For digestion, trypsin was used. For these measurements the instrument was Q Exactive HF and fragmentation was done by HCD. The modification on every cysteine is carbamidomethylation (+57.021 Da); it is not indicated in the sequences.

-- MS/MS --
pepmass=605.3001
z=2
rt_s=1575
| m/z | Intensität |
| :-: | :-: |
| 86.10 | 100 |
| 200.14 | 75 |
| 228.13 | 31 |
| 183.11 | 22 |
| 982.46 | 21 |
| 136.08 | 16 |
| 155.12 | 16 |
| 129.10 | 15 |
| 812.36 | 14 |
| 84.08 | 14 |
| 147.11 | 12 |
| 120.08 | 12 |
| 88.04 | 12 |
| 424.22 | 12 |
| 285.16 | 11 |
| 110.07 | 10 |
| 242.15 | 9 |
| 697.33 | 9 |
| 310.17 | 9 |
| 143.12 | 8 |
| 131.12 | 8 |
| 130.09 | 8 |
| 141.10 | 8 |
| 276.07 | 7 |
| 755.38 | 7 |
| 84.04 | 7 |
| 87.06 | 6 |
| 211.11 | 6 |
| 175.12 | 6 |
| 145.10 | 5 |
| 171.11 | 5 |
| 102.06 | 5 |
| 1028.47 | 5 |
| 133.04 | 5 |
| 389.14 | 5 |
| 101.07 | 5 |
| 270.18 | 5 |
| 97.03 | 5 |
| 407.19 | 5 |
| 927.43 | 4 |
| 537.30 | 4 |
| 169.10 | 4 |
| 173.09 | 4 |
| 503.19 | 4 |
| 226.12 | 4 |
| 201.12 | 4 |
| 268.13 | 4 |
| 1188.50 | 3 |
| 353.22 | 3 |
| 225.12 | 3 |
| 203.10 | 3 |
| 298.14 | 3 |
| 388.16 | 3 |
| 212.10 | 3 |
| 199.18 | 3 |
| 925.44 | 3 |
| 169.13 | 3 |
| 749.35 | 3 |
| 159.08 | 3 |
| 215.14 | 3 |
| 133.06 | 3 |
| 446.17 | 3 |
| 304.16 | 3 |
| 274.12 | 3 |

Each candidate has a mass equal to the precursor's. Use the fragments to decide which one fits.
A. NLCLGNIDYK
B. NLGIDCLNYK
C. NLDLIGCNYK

Choice B, NLGIDCLNYK.

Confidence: 99%
Marked peaks: 147.11 = y1, 310.17 = y2, 424.22 = y3, 537.30 = y4, 697.33 = y5, 812.36 = y6, 925.44 = y7, 982.46 = y8, 228.13 = b2, 285.16 = b3, 129.10 = y1-H2O, 130.09 = y1-NH3, 211.11 = b2-NH3, 268.13 = b3-NH3, 87.06 = a1, 200.14 = a2, 143.12 = internal LG-CO, 171.11 = internal LG, 274.12 = internal CL, 276.07 = internal DC, 388.16 = internal CLN, 446.17 = internal GIDC, 503.19 = internal DCLN, 84.08 = imm(K-NH3), 86.10 = imm(L/I), 88.04 = imm(D), 133.04 = imm(C(cam)), 136.08 = imm(Y)